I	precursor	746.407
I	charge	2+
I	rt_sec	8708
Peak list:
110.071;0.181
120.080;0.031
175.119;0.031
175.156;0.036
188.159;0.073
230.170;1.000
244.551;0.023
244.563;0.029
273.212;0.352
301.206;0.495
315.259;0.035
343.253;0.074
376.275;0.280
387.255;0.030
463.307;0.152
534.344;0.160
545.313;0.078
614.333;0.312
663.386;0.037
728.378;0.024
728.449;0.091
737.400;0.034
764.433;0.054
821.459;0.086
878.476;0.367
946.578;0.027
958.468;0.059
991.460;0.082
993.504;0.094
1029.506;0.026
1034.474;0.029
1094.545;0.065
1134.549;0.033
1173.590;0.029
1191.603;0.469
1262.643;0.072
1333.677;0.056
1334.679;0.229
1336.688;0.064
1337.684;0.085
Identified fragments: 376.28 -> y1, 463.31 -> y2, 534.34 -> y3, 663.39 -> y4, 764.43 -> y5, 821.46 -> y6, 878.48 -> y7, 993.50 -> y8, 1094.55 -> y9, 1191.60 -> y10, 301.21 -> b1, 614.33 -> b4, 728.38 -> b6, 958.47 -> b8, 1029.51 -> b9, 1173.59 -> y10-H2O, 273.21 -> a1, 737.40 -> p-H2O++, 230.17 -> intact tag
Top candidate: [TMT6plex]-APTDGGTEASK[TMT6plex]
Probability correct: 0.99
Calculated mass: 1490.7982 Da; Explained intensity: 75%; Order not fixed by the main ion series: none

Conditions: Sample from Chlamydomonas reinhardtii. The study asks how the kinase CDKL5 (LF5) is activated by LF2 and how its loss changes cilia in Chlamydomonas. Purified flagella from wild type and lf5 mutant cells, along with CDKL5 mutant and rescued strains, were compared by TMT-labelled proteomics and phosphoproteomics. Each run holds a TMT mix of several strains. Flagella proteins separated by SDS-PAGE, in-gel trypsin digestion, TMT 6-plex labelling, high-pH reversed-phase fractionation (8 fractions) or Fe-NTA phosphopeptide enrichment; nanoLC C18 on Q Exactive Plus or Orbitrap Fusion. Recorded for this sample: method: TMT 6-plex, Q Exactive Plus. Cleaved with trypsin. Ion dissociation was performed by HCD.